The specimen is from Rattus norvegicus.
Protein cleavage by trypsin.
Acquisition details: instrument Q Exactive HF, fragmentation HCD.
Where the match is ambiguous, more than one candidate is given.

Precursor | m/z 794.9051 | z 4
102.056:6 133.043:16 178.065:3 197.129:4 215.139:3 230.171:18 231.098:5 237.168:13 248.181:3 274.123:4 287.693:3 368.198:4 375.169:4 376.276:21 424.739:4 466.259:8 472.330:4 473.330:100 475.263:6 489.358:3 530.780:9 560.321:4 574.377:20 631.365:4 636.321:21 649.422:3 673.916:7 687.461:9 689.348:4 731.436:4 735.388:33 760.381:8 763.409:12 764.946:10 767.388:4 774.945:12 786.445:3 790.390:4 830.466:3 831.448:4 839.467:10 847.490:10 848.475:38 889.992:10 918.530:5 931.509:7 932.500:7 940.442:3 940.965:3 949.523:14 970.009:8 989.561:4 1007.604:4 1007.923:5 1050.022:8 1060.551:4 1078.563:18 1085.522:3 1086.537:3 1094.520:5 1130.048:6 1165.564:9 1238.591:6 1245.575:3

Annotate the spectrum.
376.28 → y1
473.33 → y2
237.17 → y2^2+
574.38 → y3
287.69 → y3^2+
687.46 → y4
847.49 → y5
918.53 → y6
989.56 → y7
673.92 → y8^2+
731.44 → y9^2+
774.95 → y10^2+
839.47 → y11^2+
889.99 → y12^2+
970.01 → y13^2+
1050.02 → y14^2+
636.32 → b3
735.39 → b4
848.48 → b5
949.52 → b6
1078.56 → b7
1238.59 → b8
1094.52 → b14^2+
1130.05 → b15^2+
1165.56 → b16^2+
1245.58 → b17^2+
830.47 → b5-18
831.45 → b5-17
931.51 → b6-18
932.50 → b6-17
1060.55 → b7-18
1085.52 → b14-18^2+
197.13 → int LT-18
215.14 → int LT
231.10 → int TQ[+0.9840]
274.12 → int C[+57.0215]L
375.17 → int C[+57.0215]LT
560.32 → int SDK[+229.1629]
631.37 → int SDK[+229.1629]A
102.06 → E immonium
133.04 → C(cam) immonium
230.17 → whole tag

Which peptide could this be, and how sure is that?
[+229.1629]-YNEVLTQ[+0.9840]C[+57.0215]C[+57.0215]TESDK[+229.1629]AAC[+57.0215]LTPK[+229.1629]
Confidence: 99%

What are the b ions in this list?
b3, b4, b5, b6, b7, b8, b14, b15, b16 and b17.

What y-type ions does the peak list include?
y1, y2, y3, y4, y5, y6, y7, y8, y9, y10, y11, y12, y13 and y14.

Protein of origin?
Albumin (Alb, P02770), residues 185 to 205.